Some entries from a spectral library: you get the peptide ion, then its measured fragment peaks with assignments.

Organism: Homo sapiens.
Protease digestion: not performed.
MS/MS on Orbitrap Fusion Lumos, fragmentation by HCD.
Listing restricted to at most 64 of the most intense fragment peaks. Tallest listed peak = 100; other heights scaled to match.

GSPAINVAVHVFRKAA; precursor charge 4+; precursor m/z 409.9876
110.071|41 "H immonium"
117.066|28 "a2"
120.081|9 "F immonium"
123.117|34
129.102|19
141.102|42 "int(PA-CO)"
143.094|29
145.061|28 "b2"
157.133|23 "int(AI-CO)"
159.091|8
169.097|49 "int(PA)"
178.250|29
178.260|40
184.133|10
185.129|7 "int(AI)"
186.123|13
193.138|7
202.107|44
209.139|15 "int(VH-CO)"
214.119|13 "a3"
228.134|14 "int(IN)"
237.134|26 "int(VH)"
243.146|9
245.149|7
278.045|8
282.181|23 "int(PAI)"
284.185|12
284.683|17
284.851|7
285.156|18 "int(NVA)"
299.170|12 "int(AIN)"
308.172|11 "int(AVH)"
321.098|9
322.071|22
384.735|11
396.223|49 "int(PAIN)"
398.240|9 "int(AINV)"
414.745|100 "y7^2"
445.610|7
455.275|9
464.279|48 "y8^2"
469.275|8
485.286|12
495.292|28 "int(PAINV)"
498.629|7
499.798|47 "y9^2"
502.295|14
504.789|11
526.324|7
549.336|17 "y10^2"
554.325|9
566.336|12
592.356|64 "y5"
597.841|11 "y11-NH3^2"
598.341|12 "y11-NH3^2 M+1"
606.354|35 "y11^2"
654.384|7 "y12-NH3^2"
662.896|24 "y12^2"
685.392|9
691.425|86 "y6"
698.414|25 "y13^2"
828.484|62 "y7"
927.551|24 "y8"
998.588|27 "y9"
Reliability: confident, 99%

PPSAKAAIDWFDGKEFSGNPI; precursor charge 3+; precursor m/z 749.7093
110.071|5
120.081|17 "F immonium"
129.102|16
130.065|3
136.076|16
159.091|11 "W immonium"
178.247|6
178.257|70
183.149|6
190.051|7
229.154|100 "y2"
229.168|2
302.113|4 "int(DW)"
309.144|2
354.724|2
426.235|6 "b9^2"
481.275|8 "b5"
505.278|5
519.778|2
552.312|2 "b6"
592.809|2 "b11^2"
623.351|6 "b7"
650.322|3 "b12^2"
650.825|4 "b12^2 M+1"
658.984|2
674.418|2
699.556|2
720.333|5
728.403|2
736.435|9 "b8"
743.381|3
745.730|2
798.398|2 "b15-H2O^2"
799.399|2
807.403|4 "b15^2"
818.702|2
835.359|4
840.101|4
840.395|2
843.778|2
851.465|14 "b9"
880.935|4 "b16^2"
881.439|7 "b16^2 M+1"
882.754|2
891.589|2
906.790|2
915.448|2 "b17-H2O^2"
924.458|6 "b17^2"
944.459|2 "b18-NH3^2"
949.359|2
952.961|5 "b18^2"
953.459|9 "b18^2 M+1"
956.438|2
987.477|2
1000.977|2 "b19-H2O^2"
1001.483|6
1009.986|21 "b19^2"
1037.543|8 "b10"
1063.519|4
1168.499|2
1184.612|5 "b11"
1299.634|5 "b12"
1300.646|7 "b12 M+1"
1356.669|2 "b13"
Reliability: confident, 99%